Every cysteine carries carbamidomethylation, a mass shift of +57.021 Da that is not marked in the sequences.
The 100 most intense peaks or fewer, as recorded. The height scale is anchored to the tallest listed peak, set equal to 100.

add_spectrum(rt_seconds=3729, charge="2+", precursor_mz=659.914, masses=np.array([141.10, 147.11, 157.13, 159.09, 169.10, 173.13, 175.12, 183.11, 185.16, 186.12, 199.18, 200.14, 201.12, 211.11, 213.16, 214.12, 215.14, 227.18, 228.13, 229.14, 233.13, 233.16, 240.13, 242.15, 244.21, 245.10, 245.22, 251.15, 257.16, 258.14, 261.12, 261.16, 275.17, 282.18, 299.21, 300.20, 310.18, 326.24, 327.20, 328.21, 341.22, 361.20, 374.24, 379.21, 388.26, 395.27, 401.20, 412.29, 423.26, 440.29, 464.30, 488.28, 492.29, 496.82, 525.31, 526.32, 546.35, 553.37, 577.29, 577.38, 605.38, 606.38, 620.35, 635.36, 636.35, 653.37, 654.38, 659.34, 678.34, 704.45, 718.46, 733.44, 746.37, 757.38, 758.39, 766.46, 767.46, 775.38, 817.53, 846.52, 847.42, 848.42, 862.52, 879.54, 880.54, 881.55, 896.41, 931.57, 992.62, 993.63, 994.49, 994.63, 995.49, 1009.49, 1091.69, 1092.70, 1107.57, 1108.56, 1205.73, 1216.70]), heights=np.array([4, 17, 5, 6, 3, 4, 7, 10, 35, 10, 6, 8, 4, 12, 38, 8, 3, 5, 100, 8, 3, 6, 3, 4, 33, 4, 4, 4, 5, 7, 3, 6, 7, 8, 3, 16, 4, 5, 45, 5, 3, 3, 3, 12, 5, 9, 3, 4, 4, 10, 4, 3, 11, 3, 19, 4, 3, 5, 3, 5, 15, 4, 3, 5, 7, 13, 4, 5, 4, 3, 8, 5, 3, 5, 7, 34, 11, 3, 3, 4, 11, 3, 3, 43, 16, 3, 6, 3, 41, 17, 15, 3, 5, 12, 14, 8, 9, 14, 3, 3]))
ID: LNVLLLQHIQK
Estimated probability: 0.99
Mods: none
Molecular formula: C61H107N17O15
Calculated monoisotopic mass: 1317.8133 Da
Cleavages seen: 10 of 10
Protein match: Dynamin-like protein (EHI_052740, C4M3R5)
Precursor neutral mass: 1317.813 Da
Residues whose order the peaks leave open: none
Explained peaks:
| m/z | ion |
|---|---|
| 147.11 | y1 |
| 185.16 | VL-CO internal |
| 186.12 | NV-CO internal |
| 199.18 | LL-CO internal |
| 200.14 | a2 |
| 211.11 | b2-NH3 |
| 213.16 | VL internal |
| 214.12 | NV internal |
| 227.18 | LL internal |
| 228.13 | b2 |
| 229.14 | b2 iso1 |
| 242.15 | LQ internal |
| 251.15 | HI internal |
| 257.16 | y2-H2O |
| 258.14 | y2-NH3 |
| 275.17 | y2 |
| 299.21 | a3 |
| 310.18 | b3-NH3 |
| 326.24 | VLL internal |
| 327.20 | b3 |
| 328.21 | b3 iso1 |
| 379.21 | LQH internal |
| 388.26 | y3 |
| 412.29 | a4 |
| 423.26 | b4-NH3 |
| 440.29 | b4 |
| 492.29 | LLQH internal |
| 496.82 | y8++ |
| 525.31 | y4 |
| 526.32 | y4 iso1 |
| 546.35 | y9++ |
| 553.37 | b5 |
| 636.35 | y5-NH3 |
| 653.37 | y5 |
| 654.38 | y5 iso1 |
| 766.46 | y6 |
| 767.46 | y6 iso1 |
| 862.52 | y7-NH3 |
| 879.54 | y7 |
| 880.54 | y7 iso1 |
| 881.55 | y7 iso2 |
| 931.57 | b8 |
| 992.62 | y8 |
| 993.63 | y8 iso1 |
| 994.63 | y8 iso2 |
| 1091.69 | y9 |
| 1092.70 | y9 iso1 |
| 1205.73 | y10 |

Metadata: The sample analysed here came from Entamoeba histolytica HM-1:IMSS. DSP crosslinking, anti-HA agarose immunoprecipitation, HA-peptide elution; SP3 cleanup, reduction/alkylation, on-bead trypsin digestion; nanoLC C18 reverse-phase, Orbitrap Fusion Lumos DDA with HCD; Mascot/Scaffold search. Cleavage enzyme: trypsin. Acquired on Orbitrap Fusion Lumos.